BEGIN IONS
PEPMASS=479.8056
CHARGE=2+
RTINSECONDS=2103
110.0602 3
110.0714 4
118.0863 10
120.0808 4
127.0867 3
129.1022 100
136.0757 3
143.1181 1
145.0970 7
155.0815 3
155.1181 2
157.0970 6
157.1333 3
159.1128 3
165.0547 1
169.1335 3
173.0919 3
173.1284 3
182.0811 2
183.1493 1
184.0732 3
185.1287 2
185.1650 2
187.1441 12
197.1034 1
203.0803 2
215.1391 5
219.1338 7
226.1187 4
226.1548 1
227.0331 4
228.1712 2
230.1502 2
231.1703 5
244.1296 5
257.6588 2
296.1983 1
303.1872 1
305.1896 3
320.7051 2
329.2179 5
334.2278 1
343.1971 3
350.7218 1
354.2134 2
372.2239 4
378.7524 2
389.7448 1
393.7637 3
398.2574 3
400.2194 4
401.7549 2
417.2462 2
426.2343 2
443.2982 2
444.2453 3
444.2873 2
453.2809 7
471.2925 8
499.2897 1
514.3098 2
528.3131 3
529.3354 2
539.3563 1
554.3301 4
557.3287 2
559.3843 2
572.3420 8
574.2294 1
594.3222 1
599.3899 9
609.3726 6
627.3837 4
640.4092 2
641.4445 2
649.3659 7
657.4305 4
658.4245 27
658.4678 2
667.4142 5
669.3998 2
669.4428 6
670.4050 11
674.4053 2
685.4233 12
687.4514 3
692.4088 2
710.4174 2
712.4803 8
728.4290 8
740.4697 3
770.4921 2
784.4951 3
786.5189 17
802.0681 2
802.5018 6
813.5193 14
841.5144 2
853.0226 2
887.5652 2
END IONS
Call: ATKGRILTV
ID confidence: 99%
PTMs: none
Matched intensity: 19%
Cleavages seen: 6 of 8
Taxon: Homo sapiens
Residues the ladder does not order: G4-R5
Annotation: 658.4245 -> y6; 786.5189 -> y7; 118.0863 -> y1; 471.2925 -> parent-NH3^2; 145.0970 -> a2; 219.1338 -> y2; 155.0815 -> b2-H2O; 393.7637 -> y7^2; 173.0919 -> b2; 887.5652 -> y8; 640.4092 -> y6-H2O; 514.3098 -> b5; 444.2873 -> y8^2; 257.6588 -> b5^2

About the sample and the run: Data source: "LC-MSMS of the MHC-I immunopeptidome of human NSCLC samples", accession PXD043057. The specimen is from Homo sapiens. Recorded for this sample: material: lung tumor tissue; clinical group: non-small cell lung carcinoma; extract: MHC class I immunoprecipitation (W6/32), eluted peptides. No protease was used to prepare these peptides. Recorded on orbitrap.